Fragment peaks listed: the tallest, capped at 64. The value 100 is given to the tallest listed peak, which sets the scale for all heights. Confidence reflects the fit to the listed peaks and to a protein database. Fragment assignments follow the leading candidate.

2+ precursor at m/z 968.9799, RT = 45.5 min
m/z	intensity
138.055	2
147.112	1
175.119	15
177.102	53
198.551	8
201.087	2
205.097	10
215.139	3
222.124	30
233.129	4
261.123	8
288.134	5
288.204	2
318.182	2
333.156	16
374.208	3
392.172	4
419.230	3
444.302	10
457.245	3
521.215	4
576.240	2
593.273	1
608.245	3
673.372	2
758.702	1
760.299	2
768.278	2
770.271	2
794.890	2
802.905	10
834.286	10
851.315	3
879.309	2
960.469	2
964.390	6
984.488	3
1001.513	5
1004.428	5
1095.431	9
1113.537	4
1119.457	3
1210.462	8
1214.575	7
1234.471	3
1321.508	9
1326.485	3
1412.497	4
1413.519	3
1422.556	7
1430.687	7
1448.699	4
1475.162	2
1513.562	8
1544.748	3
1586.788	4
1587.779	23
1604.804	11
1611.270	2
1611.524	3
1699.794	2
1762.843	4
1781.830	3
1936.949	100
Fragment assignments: 175.119 y1+; 177.102 a1+; 205.097 b1+; 333.156 b2+; 374.208 internal PYL; 444.302 y3+; 576.240 b4-NH3+; 593.273 b4+; 673.372 y5+; 802.905 y13++; 960.469 parent-NH3++; 984.488 y8-NH3+; 1001.513 y8+; 1113.537 y9-NH3+; 1214.575 y10-NH3+; 1586.788 y13-H2O+; 1587.779 y13-NH3+; 1604.804 y13+; 1762.843 b14+; 1936.949 parent+
Match: [Carbamidomethyl]-FQPYLTEAQENDLRR [90%]
Mods: carbamidomethylation on the N-terminus
Molecular formula: C84H129N25O28
Precursor error: +0.7 ppm
Explained intensity: 59%
Bonds covered: 7 of 14
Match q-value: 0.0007
Protein: Fructose-bisphosphate aldolase (P53442)
Location: 4-18
Taxon: Schistosoma mansoni
Stretches of unproven order: P3-Y4, L5-E7, A8-E10, N11-D12, L13-R14

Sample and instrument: Derived from Schistosoma mansoni. Recorded for this sample: material: esophageal fragment; time: adult, 45 days after mouse infection. For digestion, trypsin was used.